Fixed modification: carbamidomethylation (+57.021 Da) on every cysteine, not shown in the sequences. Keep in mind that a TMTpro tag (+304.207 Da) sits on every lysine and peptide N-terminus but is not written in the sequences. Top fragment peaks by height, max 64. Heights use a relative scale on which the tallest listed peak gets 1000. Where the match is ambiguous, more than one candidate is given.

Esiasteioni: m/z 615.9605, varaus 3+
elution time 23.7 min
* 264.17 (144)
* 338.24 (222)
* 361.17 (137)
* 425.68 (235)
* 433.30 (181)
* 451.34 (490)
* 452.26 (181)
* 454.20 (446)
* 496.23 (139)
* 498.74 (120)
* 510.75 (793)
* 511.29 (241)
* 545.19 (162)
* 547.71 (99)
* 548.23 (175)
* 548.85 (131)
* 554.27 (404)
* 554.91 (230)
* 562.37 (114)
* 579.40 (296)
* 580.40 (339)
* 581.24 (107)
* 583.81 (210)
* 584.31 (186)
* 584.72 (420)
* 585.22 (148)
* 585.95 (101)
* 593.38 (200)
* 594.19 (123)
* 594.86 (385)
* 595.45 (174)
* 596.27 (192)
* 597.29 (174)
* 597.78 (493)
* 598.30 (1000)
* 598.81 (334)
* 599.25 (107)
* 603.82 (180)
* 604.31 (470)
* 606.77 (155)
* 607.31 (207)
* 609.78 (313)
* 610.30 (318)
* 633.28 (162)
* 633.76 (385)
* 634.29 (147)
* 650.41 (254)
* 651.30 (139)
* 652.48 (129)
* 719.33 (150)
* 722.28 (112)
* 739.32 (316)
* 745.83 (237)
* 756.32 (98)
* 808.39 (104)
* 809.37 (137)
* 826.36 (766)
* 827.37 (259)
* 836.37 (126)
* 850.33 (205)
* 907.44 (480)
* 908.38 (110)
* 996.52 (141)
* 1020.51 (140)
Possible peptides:
1) QCQEGLSENSAYR (confidence 0.99)
Monoisotopic mass: 1844.8648 Da; Precursor neutral mass: 1844.860 Da; Order not shown by the fragments: Q3-E4
Peak identities: 338.24 (y2); 433.30 (b1); 496.23 (y4); 498.74 (y9++); 510.75 (b6++); 554.27 (b7++); 593.38 (b2); 610.30 (y5); 719.33 (b10++); 722.28 (y6-NH3); 739.32 (y6); 745.83 (b11-H2O++); 809.37 (y7-NH3); 826.36 (y7); 827.37 (y7 isotope); 836.37 (b12++); 850.33 (b4); 907.44 (b5); 908.38 (b5 isotope); 996.52 (y9); 1020.51 (b6)

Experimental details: This sample is of Homo sapiens origin. Experimental condition: strain: Ramos; material: cells; extract: streptavidin enrichment of probe-labelled proteins (protein-directed ABPP); method: TMT multiplex, MS3, Orbitrap; multiplexed conditions: DMSO or competitors FWG-1A, FWG-1B, FWG-2A, FWG-2B (50 µM, 3 h) followed by alkyne probes FWG-3A, FWG-3B, FWG-4A, FWG-4B (10 µM, 1 h); fraction: 04. The proteins had been digested by trypsin. Fragmentation | CID. Low-resolution MS/MS; allow 0.5 m/z on fragment masses.